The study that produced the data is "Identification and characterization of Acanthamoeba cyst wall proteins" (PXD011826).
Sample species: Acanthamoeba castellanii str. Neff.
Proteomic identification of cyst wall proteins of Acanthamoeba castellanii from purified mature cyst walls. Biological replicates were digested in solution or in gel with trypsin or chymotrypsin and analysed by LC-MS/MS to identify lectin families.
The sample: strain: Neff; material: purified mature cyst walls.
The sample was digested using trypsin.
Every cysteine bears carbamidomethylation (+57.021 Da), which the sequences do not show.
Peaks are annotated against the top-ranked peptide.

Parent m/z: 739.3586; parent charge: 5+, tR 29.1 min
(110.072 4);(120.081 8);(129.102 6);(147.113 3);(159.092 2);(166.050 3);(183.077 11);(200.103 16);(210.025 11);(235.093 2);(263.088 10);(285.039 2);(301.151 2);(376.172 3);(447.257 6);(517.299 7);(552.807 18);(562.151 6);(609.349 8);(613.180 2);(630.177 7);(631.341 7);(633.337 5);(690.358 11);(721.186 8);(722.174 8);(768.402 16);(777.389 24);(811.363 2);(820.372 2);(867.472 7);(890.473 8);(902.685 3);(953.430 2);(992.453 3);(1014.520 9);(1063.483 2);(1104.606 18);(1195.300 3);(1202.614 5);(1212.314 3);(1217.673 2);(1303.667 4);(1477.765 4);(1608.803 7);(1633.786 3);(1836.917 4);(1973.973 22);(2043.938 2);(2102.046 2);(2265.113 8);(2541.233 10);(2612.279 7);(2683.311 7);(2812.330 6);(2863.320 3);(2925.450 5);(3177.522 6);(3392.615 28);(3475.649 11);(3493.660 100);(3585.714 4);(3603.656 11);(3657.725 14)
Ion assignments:
147.113,y(1)
517.299,y(5)
631.341,y(6)
768.402,y(7)
867.472,y(8)
1202.614,y(11)
1303.667,y(12)
1608.803,y(15)
1836.917,y(17)
1973.973,y(18)
2102.046,y(19)
2265.113,y(20)
2541.233,y(22)
2612.279,y(23)
2683.311,y(24)
2812.330,y(25)
2925.450,y(26)
3177.522,y(28)
3392.615,y(31)
3493.660,y(32)
200.103,b(2)
301.151,b(3)
3475.649,b(32)
129.102,y(1)-H2O
183.077,b(2)-NH3
992.453,b(10)-H2O
1063.483,b(11)-H2O
110.072,imm. H
120.081,imm. F
Shortlist: {"AQTGASHDLEAAFEYKHEVGTFTSTFVHNPTTAK": "99%"}
Modifications: none
Molecular formula: C164H242N44O54
Monoisotopic mass: 3691.7543 Da
Bonds covered: 21 of 33
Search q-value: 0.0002
Species: Acanthamoeba castellanii
Precursor neutral mass: 3691.757 Da
Stretches of unproven order: A1-Q2, G4-S6, H7-D8, F13-E14, E18-V19, G20-F22, S24-F26, P30-T32